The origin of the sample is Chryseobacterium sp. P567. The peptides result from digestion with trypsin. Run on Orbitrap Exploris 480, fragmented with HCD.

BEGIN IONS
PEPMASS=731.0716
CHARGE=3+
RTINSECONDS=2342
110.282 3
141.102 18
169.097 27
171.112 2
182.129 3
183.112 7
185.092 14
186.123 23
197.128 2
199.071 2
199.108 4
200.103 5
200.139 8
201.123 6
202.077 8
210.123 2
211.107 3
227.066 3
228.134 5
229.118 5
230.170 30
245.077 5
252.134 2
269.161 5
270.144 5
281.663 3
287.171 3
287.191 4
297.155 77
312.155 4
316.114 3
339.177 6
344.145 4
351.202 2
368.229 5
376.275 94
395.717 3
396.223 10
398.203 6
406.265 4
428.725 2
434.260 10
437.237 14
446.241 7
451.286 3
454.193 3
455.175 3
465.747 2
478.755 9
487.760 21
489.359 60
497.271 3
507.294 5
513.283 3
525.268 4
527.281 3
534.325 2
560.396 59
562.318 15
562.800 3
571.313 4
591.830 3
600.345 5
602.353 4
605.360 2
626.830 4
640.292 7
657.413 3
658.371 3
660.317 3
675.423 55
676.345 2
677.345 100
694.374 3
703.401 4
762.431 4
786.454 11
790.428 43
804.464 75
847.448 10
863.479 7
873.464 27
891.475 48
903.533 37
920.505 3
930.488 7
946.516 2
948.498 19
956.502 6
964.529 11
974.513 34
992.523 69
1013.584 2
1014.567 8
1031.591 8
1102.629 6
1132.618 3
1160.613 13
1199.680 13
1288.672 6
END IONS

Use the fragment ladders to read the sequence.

Neutral mass 2190.193 Da (precursor m/z 731.0716, 3+).

The y series goes from the C-terminus, and its starting value is water plus a proton (19.018):
y1 376.275: +357.257 = K(+229.16)
y2 489.359: +113.084 = L/I
y3 560.396: +71.037 = A
y4 675.423: +115.027 = D
y5 804.464: +129.041 = E
y6 903.533: +99.069 = V
y7 1031.591: +128.058 = Q
y8 1102.629: +71.038 = A
y9 1199.680: +97.051 = P
Last y ion to whole peptide (MH+): 991.52 = a gap of unknown composition

Here is the b series, read from the N-terminus and starting from a proton (1.007):
b1 287.191: +286.184 = G with the terminal +229.16
b2 434.260: +147.069 = F
b3 562.318: +128.058 = Q
b4 677.345: +115.027 = D
b5 790.428: +113.083 = L/I
b6 891.475: +101.047 = T
b7 992.523: +101.048 = T
b9 1160.613: +168.090 = a gap that could be A + P
b10 1288.672: +128.059 = Q

[TMT6plex]-GFQDLTTPAQVEDALK[TMT6plex] matches; calculated mass 2190.194 Da. The mass differences alone cannot distinguish L from I.

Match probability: 0.99
Fragment assignments: 141.10 internal-PA-CO | 169.10 internal-PA | 171.11 internal-TP-CO | 199.11 internal-TP | 200.10 internal-AQ | 200.14 internal-QV-CO | 201.12 internal-DL-CO | 227.07 internal-ED-H2O | 228.13 internal-QV | 229.12 internal-DL | 230.17 intact tag | 245.08 internal-ED | 252.13 internal-TPA-H2O | 270.14 internal-TPA | 287.19 b1 | 297.16 internal-PAQ | 316.11 internal-EDA | 344.15 internal-VED | 376.28 y1 | 396.22 internal-PAQV | 398.20 internal-TPAQ | 406.27 a2 | 434.26 b2 | 489.36 y2 | 507.29 y7-H2O²⁺ | 525.27 internal-PAQVE | 534.33 a3 | 560.40 y3 | 562.32 b3 | 591.83 y9-NH3²⁺ | 600.35 y9²⁺ | 640.29 internal-PAQVED | 657.41 y4-H2O | 660.32 b4-NH3 | 675.42 y4 | 677.35 b4 | 762.43 a5 | 786.45 y5-H2O | 790.43 b5 | 804.46 y5 | 863.48 a6 | 873.46 b6-H2O | 891.48 b6 | 903.53 y6 | 964.53 a7 | 974.51 b7-H2O | 992.52 b7 | 1013.58 y7-H2O | 1014.57 y7-NH3 | 1031.59 y7 | 1102.63 y8 | 1132.62 a9 | 1160.61 b9 | 1199.68 y9 | 1288.67 b10